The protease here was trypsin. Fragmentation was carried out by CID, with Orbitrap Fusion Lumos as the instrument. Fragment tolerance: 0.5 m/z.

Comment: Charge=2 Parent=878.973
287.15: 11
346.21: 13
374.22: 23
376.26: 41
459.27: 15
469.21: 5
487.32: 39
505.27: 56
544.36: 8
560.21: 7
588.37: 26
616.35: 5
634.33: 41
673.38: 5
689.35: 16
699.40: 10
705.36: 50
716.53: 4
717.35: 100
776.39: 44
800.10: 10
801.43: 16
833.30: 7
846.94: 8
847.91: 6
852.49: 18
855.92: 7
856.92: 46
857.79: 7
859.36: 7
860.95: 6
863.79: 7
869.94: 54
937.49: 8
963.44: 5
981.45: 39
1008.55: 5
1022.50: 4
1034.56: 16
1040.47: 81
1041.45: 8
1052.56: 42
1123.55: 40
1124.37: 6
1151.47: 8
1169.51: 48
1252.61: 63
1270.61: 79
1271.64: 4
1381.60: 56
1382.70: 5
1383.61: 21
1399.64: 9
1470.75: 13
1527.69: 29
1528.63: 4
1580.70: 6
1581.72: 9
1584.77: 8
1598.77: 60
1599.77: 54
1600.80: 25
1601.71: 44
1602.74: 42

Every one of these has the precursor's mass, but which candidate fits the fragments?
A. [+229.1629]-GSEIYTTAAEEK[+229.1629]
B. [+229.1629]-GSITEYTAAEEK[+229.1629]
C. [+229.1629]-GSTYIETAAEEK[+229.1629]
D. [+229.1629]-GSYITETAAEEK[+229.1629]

Option B, [+229.1629]-GSITEYTAAEEK[+229.1629]. b and y ions matched: 15 for A, 20 for B, 15 for C and 14 for D.

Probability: 0.99
Assigned peaks: 376.26 y_1, 505.27 y_2, 634.33 y_3, 705.36 y_4, 776.39 y_5, 1040.47 y_7, 1169.51 y_8, 1270.61 y_9, 1383.61 y_10, 1470.75 y_11, 287.15 b_1, 374.22 b_2, 487.32 b_3, 588.37 b_4, 717.35 b_5, 981.45 b_7, 1052.56 b_8, 1123.55 b_9, 1252.61 b_10, 1381.60 b_11, 616.35 y_3-H2O, 859.36 y_6-H2O, 1022.50 y_7-H2O, 1151.47 y_8-H2O, 469.21 b_3-H2O, 699.40 b_5-H2O, 963.44 b_7-H2O, 1034.56 b_8-H2O, 346.21 a_2, 459.27 a_3, 560.21 a_4, 689.35 a_5, 852.49 a_6, 869.94 prec-H2O++, 1041.45 y_7 13C, 1124.37 b_9 13C, 1271.64 y_9 13C, 1382.70 b_11 13C